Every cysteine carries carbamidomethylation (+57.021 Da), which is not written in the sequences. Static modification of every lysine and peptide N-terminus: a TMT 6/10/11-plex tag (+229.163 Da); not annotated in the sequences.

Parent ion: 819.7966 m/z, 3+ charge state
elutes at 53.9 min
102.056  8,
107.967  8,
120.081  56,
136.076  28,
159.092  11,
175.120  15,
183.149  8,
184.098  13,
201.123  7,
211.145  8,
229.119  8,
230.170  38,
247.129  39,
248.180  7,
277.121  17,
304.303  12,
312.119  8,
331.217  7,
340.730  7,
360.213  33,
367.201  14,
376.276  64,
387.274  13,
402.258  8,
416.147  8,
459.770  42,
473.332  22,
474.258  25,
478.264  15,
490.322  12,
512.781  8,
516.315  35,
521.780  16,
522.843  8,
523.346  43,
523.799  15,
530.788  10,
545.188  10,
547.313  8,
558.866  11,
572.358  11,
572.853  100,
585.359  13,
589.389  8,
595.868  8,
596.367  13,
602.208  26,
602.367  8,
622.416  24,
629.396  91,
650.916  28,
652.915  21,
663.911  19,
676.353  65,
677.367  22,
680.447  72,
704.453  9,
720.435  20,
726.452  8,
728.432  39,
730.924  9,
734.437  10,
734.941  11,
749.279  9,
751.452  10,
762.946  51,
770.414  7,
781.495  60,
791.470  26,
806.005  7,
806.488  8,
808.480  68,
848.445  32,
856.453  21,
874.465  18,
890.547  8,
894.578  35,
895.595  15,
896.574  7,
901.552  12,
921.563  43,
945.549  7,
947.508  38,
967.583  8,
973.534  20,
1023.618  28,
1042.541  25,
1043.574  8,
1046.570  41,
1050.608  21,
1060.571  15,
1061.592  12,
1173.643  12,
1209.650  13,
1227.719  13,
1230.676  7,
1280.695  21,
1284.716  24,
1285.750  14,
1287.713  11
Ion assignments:
175.120	y1
387.274	y3
680.447	y6
340.730	y6^2+
781.495	y7
894.578	y8
1023.618	y9
1227.719	y11
1284.716	y12
547.313	b3
676.353	b4
874.465	b6
973.534	b7
1060.571	b8
1173.643	b9
1230.676	b10
947.508	y18-NH3^2+
856.453	b6-H2O
1042.541	b8-H2O
102.056	imm. E
120.081	imm. F
230.170	tag ion
Best candidate: MSVQ(deam)PTVSLGGFEITPPVVLR, near certain, 99%
Chemical formula: C109[13C]4H186N25[15N]O32S
Monoisotopic mass: 2456.3552 Da
Intensity explained: 28%
Cleavages seen: 13 of 20
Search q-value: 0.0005
Source protein: Nucleophosmin (Npm1, P13084)
Location: 81-101
Residues whose order the peaks leave open: M1-V3, P5-T6, G11-F12, P16-V18, V19-L20

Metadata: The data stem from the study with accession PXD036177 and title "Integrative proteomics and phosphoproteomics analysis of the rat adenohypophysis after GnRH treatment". organism=Rattus norvegicus. Conditions of this sample: material: adenohypophysis; multiplexed conditions: negative control and GnRH (gonadorelin) treated. The digestion used trypsin. MS2 spectra: HCD, acquired on Q Exactive HF.